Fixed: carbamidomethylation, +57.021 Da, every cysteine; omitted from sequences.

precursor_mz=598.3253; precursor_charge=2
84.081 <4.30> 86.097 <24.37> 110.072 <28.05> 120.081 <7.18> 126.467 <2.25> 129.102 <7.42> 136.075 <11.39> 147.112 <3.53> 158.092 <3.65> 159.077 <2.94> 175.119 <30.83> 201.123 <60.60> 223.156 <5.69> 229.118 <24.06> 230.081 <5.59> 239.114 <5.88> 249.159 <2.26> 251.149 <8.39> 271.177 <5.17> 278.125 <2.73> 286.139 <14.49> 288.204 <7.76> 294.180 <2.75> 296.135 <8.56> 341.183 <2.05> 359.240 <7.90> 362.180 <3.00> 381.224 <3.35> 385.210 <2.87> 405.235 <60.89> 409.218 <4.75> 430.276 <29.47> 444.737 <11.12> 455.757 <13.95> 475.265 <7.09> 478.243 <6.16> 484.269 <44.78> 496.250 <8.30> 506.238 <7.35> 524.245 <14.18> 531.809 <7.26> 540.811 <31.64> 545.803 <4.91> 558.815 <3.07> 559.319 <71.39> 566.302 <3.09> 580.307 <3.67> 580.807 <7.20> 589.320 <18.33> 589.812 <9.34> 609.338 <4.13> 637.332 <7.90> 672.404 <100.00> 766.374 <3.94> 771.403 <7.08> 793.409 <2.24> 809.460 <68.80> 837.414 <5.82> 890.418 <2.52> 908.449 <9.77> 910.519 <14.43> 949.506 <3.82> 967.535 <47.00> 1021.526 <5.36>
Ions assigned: 175.119 is y1 +R, 288.204 is y2 +L, 359.240 is y3 +A, 430.276 is y4 +A, 559.319 is y5 +E, 672.404 is y6 +L, 809.460 is y7 +H, 405.235 is y7^2, 910.519 is y8 +T, 455.757 is y8^2, 967.535 is y9 +G, 484.269 is y9^2, 540.811 is y10^2 +L, 229.118 is b2 +DL, 286.139 is b3 +G, 524.245 is b5 +TH, 637.332 is b6 +L, 766.374 is b7 +E, 837.414 is b8 +A, 908.449 is b9 +A, 1021.526 is b10 +L, 158.092 is y1-NH3, 271.177 is y2-NH3, 475.265 is y9-H2O^2, 531.809 is y10-H2O^2, 506.238 is b5-H2O, 201.123 is a2, 496.250 is a5, 609.338 is a6, 589.320 is parent-H2O^2, 589.812 is parent-NH3^2, 159.077 is internal-GT, 223.156 is internal-HL-CO, 239.114 is internal-TH, 251.149 is internal-HL, 278.125 is internal-GTH-H2O, 296.135 is internal-GTH, 385.210 is internal-LEAA, 409.218 is internal-LGTH, 86.097 is imm(L/I), 110.072 is imm(H)
Match: DLGTHLEAALR
Confidence: very strong, 99%
Monoisotopic mass: 1194.6357 Da; Bond coverage: 10 of 10; Source protein: Exoribonuclease phosphorolytic domain-containing protein (SMACR_03807, A0A8S9A7A2); Species: Sordaria macrospora; Precursor neutral mass: 1194.636 Da; Stretches of unproven order: none

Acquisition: The sample was obtained from Sordaria macrospora. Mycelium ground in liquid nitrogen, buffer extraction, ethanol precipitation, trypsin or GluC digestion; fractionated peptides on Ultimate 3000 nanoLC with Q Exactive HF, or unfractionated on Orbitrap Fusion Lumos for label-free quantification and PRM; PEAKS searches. Conditions of this sample: strain: R19027 (wild type); genotype: wild type; genome: PRJNA391581; material: mycelium; time: 7 days; medium: BMM liquid medium; method: trypsin digestion, pH 8. For digestion, trypsin was used.